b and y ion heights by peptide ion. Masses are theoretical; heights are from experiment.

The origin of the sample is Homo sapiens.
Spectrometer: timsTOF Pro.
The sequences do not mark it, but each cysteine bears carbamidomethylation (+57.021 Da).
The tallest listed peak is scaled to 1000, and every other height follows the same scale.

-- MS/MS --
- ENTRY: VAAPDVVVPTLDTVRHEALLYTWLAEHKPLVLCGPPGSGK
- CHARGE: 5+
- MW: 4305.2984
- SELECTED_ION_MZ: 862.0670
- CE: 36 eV
380.176:1000 y8++
445.241:657 y5
553.298:1000 b6
599.315:900 y7
652.366:729 b7
759.345:586 y8
823.938:971 y16++
880.480:571 y17++
992.547:343 b19++
1024.043:1000 y19++
1181.635:571 y12

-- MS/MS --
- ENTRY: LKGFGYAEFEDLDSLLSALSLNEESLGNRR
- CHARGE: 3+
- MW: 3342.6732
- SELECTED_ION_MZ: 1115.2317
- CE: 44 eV
503.298:782 b5
666.361:1000 b6
737.398:600 b7
866.441:782 b8
1166.093:164 y21++
1339.667:909 y24++
1421.199:691 y25++
1449.709:182 y26++

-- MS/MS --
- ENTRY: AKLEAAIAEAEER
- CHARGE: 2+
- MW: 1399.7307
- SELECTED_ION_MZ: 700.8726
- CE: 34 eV
200.139:821 b2
304.162:653 y2
313.223:232 b3
433.204:442 y3
442.266:968 b4
504.241:663 y4
513.303:821 b5
584.340:263 b6
633.284:589 y5
697.424:621 b7
704.321:947 y6
768.461:663 b8
817.405:800 y7
888.442:716 y8
897.504:737 b9
959.479:653 y9
1088.522:790 y10
1097.584:189 b11
1201.606:1000 y11

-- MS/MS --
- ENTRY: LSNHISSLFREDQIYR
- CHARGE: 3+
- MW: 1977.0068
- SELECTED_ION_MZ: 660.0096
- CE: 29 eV
451.266:482 y3
452.225:719 b4
490.251:1000 y7++
565.309:421 b5
694.352:281 y5
700.352:333 b12++
707.360:360 y11++
763.902:351 y12++
764.381:754 b13++
832.431:447 y13++
889.453:597 y14++
932.969:588 y15++

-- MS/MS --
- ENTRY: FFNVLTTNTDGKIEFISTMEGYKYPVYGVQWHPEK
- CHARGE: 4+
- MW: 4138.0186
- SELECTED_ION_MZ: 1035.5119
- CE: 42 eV
409.187:591 b3
508.255:887 b4
510.267:310 y4
621.340:1000 b5
670.343:761 y11++
722.387:493 b6
815.922:732 y13++
923.473:634 y7
925.965:761 y15++
980.495:591 y8
1015.017:634 b18++
1038.526:662 b9
1143.558:127 y9
1150.046:324 y19++
1153.552:169 b10
1173.570:817 b21++
1338.669:789 b12
1400.681:591 b24++
1401.186:169 y23++
1580.273:451 b27++
1630.838:296 y13

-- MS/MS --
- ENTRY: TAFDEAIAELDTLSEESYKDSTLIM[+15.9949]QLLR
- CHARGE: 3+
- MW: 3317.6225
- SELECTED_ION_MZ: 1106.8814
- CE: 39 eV
288.203:436 y2
320.160:91 b3
401.287:354 y3
435.187:255 b4
529.346:309 y4
545.818:527 y9++
564.230:373 b5
635.267:418 b6
676.381:336 y5
748.351:618 b7
789.465:436 y6
792.427:473 y13++
819.388:364 b8
856.948:791 y14++
902.549:409 y7
921.469:182 y15++
948.431:418 b9
964.985:746 y16++
1061.515:282 b10
1090.629:827 y9
1115.008:182 b20++
1129.565:464 y19++
1158.524:191 b21++
1176.542:627 b11
1186.107:482 y20++
1205.656:436 y10
1250.628:91 y21++
1265.590:382 b23++
1277.590:473 b12
1286.147:1000 y22++
1322.132:82 b24++
1342.689:582 y23++
1378.207:327 y24++
1390.674:573 b13
1442.728:400 y25++
1459.679:82 b26++
1500.242:464 y26++
1573.776:427 y27++

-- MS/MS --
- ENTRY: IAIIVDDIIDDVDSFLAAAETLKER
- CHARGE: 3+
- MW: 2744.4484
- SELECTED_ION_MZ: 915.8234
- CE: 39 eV
216.632:58 y3++
273.174:321 y4++
298.213:539 b3
411.297:564 b4
432.257:481 y3
510.365:154 b5
545.341:179 y4
551.317:333 y10++
625.392:147 b6
646.388:135 y5
668.367:301 y12++
725.880:314 y13++
740.419:410 b7
775.415:564 y14++
775.431:468 y6
832.928:218 y15++
846.468:353 y7
853.503:256 b8
890.442:256 y16++
917.505:231 y8
946.984:346 y17++
966.587:365 b9
988.542:237 y9
1003.526:237 y18++
1061.039:308 y19++
1101.626:321 y10
1118.553:551 y20++
1168.087:1000 y21++
1196.641:192 b11
1224.629:551 y22++
1248.695:205 y11
1281.171:327 y23++
1316.689:160 y24++
1335.727:154 y12
1450.754:295 y13

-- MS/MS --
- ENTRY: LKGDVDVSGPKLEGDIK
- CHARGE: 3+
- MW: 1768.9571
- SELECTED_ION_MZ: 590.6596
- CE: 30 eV
260.197:798 y2
432.245:714 y4
478.774:500 y9++
522.290:845 y10++
571.824:357 y11++
628.330:1000 b6
669.867:857 b13++
674.372:452 y6
678.872:107 y13++
764.896:893 y15++
899.520:464 y8
956.541:393 y9
1043.573:119 y10
1142.642:428 y11
1257.668:107 y12